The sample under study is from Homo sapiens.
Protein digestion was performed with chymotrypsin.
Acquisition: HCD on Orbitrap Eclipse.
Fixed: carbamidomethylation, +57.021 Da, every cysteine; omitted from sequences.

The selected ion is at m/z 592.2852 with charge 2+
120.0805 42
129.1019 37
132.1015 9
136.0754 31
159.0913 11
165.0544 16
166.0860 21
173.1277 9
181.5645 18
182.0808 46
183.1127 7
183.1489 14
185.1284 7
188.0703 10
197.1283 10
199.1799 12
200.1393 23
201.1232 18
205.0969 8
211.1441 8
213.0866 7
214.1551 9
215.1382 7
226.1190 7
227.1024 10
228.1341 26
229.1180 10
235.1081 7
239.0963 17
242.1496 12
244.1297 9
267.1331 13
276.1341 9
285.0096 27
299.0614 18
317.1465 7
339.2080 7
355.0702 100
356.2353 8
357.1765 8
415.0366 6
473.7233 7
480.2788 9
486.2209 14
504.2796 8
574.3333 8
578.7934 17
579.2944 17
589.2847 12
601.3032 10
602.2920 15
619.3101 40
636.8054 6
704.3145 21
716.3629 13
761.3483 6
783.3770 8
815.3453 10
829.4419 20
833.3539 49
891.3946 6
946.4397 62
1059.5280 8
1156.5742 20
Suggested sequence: NLEEFQQLY
Confidence in the match: 99%
Formula: C54H78N12O18; Monoisotopic mass: 1182.5557 Da; Precursor error: +0.1 ppm; Matched intensity: 18%; Bonds covered: 5 of 8; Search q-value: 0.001; Order not fixed by the main ion series: N1-L2, F5-Q6, Q7-L8
Ion assignments:
182.0808: y1+
228.1341: b2+
357.1765: b3+
486.2209: b4+
761.3483: b6+
200.1393: a2+
120.0805: Imm-F
136.0754: Imm-Y
Further peaks fit a co-eluting peptide: KDLFDPIIEDRHGGY [z=3] - b2+ 244.1297, b4+ 504.2796, y5+ 589.2847, b5+ 619.3101, y6+ 704.3145, b6+ 716.3629, b7+ 829.4419, y7+ 833.3539, y8+ 946.4397, y9+ 1059.5280, y10+ 1156.5742